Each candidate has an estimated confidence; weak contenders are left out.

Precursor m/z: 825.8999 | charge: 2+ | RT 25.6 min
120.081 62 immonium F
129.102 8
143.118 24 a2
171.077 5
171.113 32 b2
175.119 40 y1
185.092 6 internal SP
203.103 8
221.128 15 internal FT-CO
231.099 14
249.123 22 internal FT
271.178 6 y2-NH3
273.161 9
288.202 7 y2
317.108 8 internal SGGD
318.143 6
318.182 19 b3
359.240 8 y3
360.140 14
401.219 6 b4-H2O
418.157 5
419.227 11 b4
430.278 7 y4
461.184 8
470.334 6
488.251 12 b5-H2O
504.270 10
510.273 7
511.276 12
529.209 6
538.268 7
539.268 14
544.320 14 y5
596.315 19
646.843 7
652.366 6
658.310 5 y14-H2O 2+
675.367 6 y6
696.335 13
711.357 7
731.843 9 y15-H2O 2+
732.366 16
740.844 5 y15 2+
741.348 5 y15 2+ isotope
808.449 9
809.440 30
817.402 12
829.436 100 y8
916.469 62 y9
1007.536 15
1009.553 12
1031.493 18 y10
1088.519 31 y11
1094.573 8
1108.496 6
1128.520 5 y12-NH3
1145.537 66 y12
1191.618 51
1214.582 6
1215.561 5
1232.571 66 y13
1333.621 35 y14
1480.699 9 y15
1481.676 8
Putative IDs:
1. AVFTSGGDSPGMNAAIR, almost certain
Modifications: none | Monoisotopic mass: 1649.7832 Da | Error: +1.3 ppm | Bond coverage: 14 of 16 | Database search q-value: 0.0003 | Precursor neutral mass: 1649.785 Da | Cleavage: one end was not made by the enzyme

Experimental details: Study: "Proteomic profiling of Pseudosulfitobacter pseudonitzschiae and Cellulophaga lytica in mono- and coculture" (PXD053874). Species in the dataset: Cellulophaga lytica and Pseudosulfitobacter pseudonitzschiae. Protein digestion was performed with trypsin. These are HCD spectra acquired on Orbitrap Exploris 480.